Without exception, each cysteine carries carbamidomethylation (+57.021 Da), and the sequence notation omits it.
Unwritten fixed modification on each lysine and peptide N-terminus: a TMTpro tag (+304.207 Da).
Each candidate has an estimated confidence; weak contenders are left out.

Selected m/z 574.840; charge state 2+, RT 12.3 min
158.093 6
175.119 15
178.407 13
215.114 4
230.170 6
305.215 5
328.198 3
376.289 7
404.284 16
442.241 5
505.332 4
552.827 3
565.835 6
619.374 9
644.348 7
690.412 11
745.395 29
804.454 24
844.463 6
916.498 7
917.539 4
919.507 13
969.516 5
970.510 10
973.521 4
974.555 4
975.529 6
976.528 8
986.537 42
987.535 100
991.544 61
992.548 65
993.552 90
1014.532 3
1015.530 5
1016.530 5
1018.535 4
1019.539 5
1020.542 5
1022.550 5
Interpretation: VTGGANLGR
Chance of being right: 99%
Mods: only the fixed ones; Calculated monoisotopic mass: 1147.6634 Da; Matched intensity: 25%; Bonds covered: 7 of 8; Protein match: Small ribosomal subunit protein eS4, X isoform (RPS4X, P62701); Protein's organism: Homo sapiens; Measured neutral mass: 1147.665 Da; Peptide ends: one end was not made by the enzyme
Identified fragments:
158.093 6 y1-NH3
175.119 15 y1
178.407 13 none
215.114 4 y2-NH3
230.170 6 none
305.215 5 tag ion
328.198 3 y3-NH3
376.289 7 a1
404.284 16 b1
442.241 5 y4-NH3
505.332 4 b2
552.827 3 none
565.835 6 parent-H2O(2+)
619.374 9 b4
644.348 7 y7
690.412 11 b5
745.395 29 y8
804.454 24 b6
844.463 6 none
916.498 7 none
917.539 4 b7
919.507 13 none
969.516 5 none
970.510 10 none
973.521 4 none
974.555 4 b8
975.529 6 none
976.528 8 none
986.537 42 none
987.535 100 none
991.544 61 none
992.548 65 none
993.552 90 none
1014.532 3 none
1015.530 5 none
1016.530 5 none
1018.535 4 none
1019.539 5 none
1020.542 5 none
1022.550 5 none

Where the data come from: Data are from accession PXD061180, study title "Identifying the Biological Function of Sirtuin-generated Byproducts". The biological source of the sample is Homo sapiens. Sample conditions: strain: HCT116; material: cell lysate; extract: soluble fraction after 48-58 °C heat gradient; multiplexed treatments: water control, O-acetyl-ADP-ribose, ADP-ribose, nicotinamide, NAD, AMP (1 mM each). The sample was digested using trypsin. MS instrument: Orbitrap Fusion Lumos | fragmentation: HCD.